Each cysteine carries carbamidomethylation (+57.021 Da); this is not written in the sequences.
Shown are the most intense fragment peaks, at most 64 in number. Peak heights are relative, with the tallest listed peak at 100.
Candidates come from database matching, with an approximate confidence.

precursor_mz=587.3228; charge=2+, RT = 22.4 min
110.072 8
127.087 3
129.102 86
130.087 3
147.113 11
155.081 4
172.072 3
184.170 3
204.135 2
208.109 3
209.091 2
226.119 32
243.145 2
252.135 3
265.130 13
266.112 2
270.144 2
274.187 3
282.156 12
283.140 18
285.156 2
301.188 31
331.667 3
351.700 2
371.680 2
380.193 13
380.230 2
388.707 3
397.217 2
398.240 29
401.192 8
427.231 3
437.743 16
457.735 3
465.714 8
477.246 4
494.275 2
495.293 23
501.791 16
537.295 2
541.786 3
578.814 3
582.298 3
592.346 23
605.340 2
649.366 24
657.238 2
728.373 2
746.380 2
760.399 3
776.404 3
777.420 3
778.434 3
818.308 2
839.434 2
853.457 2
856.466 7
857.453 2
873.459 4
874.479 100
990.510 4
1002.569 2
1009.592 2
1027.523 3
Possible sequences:
1) GNKPQGPPPPGK (99%)
Calculated mass: 1172.6302 Da; Share of listed intensity explained: 83%; Bonds covered: 10 of 11; Precursor neutral mass: 1172.631 Da; Residues the ladder does not order: G1-N2
Assignments:
mz,ion
147.11,y1
204.14,y2
301.19,y3
398.24,y4
495.29,y5
592.35,y6
649.37,y7
777.42,y8
874.48,y9
437.74,y9(2+)
1002.57,y10
501.79,y10(2+)
172.07,b2
397.22,b4
582.30,b6
776.40,b8
388.71,b8(2+)
873.46,b9
1027.52,b11
129.10,y1-18
130.09,y1-17
380.23,y4-18
760.40,y8-17
857.45,y9-17
282.16,b3-18
283.14,b3-17
380.19,b4-17
331.67,b7-17(2+)
477.25,b10-17(2+)
578.81,precursor-17(2+)
127.09,int. GP-28
155.08,int. GP
226.12,int. PQ
243.15,int. NK
252.14,int. GPP

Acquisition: Sampled organism(s): Homo sapiens. Precursor fragmentation: HCD.